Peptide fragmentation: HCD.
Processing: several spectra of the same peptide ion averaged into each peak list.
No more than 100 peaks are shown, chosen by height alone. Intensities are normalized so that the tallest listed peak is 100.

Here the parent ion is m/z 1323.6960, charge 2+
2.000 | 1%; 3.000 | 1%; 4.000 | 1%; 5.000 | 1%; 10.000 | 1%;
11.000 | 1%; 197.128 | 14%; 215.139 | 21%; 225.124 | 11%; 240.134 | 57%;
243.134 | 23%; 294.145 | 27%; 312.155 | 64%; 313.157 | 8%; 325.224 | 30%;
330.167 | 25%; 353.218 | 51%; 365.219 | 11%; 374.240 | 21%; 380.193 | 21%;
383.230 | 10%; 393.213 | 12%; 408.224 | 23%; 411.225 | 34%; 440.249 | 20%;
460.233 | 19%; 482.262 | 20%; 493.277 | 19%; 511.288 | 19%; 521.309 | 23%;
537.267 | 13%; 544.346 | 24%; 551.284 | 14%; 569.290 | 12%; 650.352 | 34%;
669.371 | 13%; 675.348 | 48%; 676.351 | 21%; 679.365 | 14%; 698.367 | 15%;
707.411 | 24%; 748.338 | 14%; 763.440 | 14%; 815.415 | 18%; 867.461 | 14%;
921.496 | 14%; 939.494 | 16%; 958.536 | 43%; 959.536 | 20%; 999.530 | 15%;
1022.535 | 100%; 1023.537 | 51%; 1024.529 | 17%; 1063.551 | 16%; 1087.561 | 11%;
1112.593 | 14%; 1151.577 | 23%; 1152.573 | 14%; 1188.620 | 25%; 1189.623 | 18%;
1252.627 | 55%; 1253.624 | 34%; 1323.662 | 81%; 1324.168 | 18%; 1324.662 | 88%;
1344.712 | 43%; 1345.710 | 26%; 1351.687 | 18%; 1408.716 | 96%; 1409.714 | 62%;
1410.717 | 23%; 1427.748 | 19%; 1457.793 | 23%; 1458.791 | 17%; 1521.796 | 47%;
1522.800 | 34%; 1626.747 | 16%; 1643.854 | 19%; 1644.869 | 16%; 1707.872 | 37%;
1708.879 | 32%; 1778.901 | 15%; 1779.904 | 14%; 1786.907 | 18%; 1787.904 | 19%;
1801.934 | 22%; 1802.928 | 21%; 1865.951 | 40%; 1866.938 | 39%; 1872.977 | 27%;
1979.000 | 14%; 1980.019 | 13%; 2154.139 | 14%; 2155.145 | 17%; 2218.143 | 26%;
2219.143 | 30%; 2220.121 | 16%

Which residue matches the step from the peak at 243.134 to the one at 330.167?
Here the gap is 87.033, a match for serine (S) with its residue mass of 87.032.

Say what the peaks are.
[(197.128, "VP internal"), (215.139, "a2"), (225.124, "b2-H2O"), (240.134, "PAA internal"), (243.134, "b2"), (312.155, "b3-H2O"), (313.157, "b3-H2O M+1"), (330.167, "b3"), (353.218, "PAAI internal"), (374.240, "y3"), (411.225, "b4-H2O"), (440.249, "PAAIS internal"), (511.288, "PAAISA internal"), (544.346, "y5"), (650.352, "b7-H2O"), (707.411, "y6"), (763.440, "b8-H2O"), (921.496, "b10-H2O"), (958.536, "y9-CH4SO"), (959.536, "y9-CH4SO M+1"), (1022.535, "y9"), (1023.537, "y9 M+1"), (1024.529, "y9 M+2"), (1151.577, "y10"), (1152.573, "y10 M+1"), (1188.620, "y11-CH4SO"), (1189.623, "y11-CH4SO M+1"), (1252.627, "y11"), (1253.624, "y11 M+1"), (1344.712, "y13-CH4SO"), (1345.710, "y13-CH4SO M+1"), (1351.687, "y12"), (1408.716, "y13"), (1409.714, "y13 M+1"), (1410.717, "y13 M+2"), (1457.793, "y14-CH4SO"), (1458.791, "y14-CH4SO M+1"), (1521.796, "y14"), (1522.800, "y14 M+1"), (1707.872, "y15"), (1708.879, "y15 M+1"), (1778.901, "y16"), (1779.904, "y16 M+1"), (1801.934, "y17-CH4SO"), (1802.928, "y17-CH4SO M+1"), (1865.951, "y17"), (1866.938, "y17 M+1"), (1979.000, "y18"), (1980.019, "y18 M+1"), (2154.139, "y21-CH4SO"), (2155.145, "y21-CH4SO M+1"), (2218.143, "y21"), (2219.143, "y21 M+1"), (2220.121, "y21 M+2")]

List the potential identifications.
EISVPAAISAWLGVTEPAM[Oxidation]YGINLK (prob. 99%)

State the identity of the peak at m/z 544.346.
m/z 544.346 = y5; the last 5 residues (GINLK), charge 1+.